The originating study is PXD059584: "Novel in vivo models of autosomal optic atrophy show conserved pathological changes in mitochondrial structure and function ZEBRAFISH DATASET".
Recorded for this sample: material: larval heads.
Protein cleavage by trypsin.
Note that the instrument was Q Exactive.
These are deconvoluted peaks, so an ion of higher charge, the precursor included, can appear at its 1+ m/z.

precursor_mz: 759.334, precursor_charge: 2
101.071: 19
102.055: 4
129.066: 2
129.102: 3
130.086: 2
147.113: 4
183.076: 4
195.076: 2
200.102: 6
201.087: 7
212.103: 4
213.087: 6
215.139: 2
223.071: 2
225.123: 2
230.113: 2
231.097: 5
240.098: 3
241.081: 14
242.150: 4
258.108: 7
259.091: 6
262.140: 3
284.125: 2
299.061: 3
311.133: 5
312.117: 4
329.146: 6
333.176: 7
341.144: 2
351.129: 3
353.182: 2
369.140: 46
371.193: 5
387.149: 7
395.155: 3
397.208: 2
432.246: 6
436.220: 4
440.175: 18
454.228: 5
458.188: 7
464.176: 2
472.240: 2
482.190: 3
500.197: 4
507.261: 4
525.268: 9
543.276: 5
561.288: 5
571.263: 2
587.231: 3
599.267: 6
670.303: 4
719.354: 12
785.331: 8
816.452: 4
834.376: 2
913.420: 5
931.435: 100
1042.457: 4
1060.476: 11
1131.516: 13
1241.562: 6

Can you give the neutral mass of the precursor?
1516.653 Da, calculated as (m/z − 1.00728) × 2.

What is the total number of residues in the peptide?
Its length is 14 residues.

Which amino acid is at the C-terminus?
That is lysine (K).

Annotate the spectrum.
y(1) = 147.11 | y(2) = 262.14 | y(3) = 333.18 | y(4) = 432.25 | y(5) = 561.29 | y(7) = 719.35 | y(8) = 834.38 | y(9) = 931.44 | y(10) = 1060.48 | y(11) = 1131.52 | b(2) = 259.09 | b(3) = 387.15 | b(4) = 458.19 | b(5) = 587.23 | y(1)-H2O = 129.10 | y(1)-NH3 = 130.09 | y(5)-H2O = 543.28 | y(9)-H2O = 913.42 | y(12)-H2O = 1241.56 | b(2)-H2O = 241.08 | b(3)-H2O = 369.14 | b(4)-H2O = 440.18 | a(1) = 102.06 | a(2) = 231.10 | int AE-H2O = 183.08 | int QA = 200.10 | int AE = 201.09 | int PD = 213.09 | int EQ-CO = 230.11 | int EQ-H2O = 240.10 | int EQ = 258.11 | int EQA-H2O = 311.13 | int EQA = 329.15 | int PDGTE = 500.20 | int PDGTEV = 599.27 | Imm-Q = 101.07

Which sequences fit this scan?
EEQAEPDGTEVADK 99%

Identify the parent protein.
Myosin heavy chain, fast skeletal muscle (zgc:66156, A0AB32TF38), residues 372 to 385 (not unique: other genes encoding it, 4).

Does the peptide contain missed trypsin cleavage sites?
None present.

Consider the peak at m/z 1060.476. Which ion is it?
m/z 1060.476 corresponds to y(10), i.e. the last 10 residues (EPDGTEVADK), charge 1+.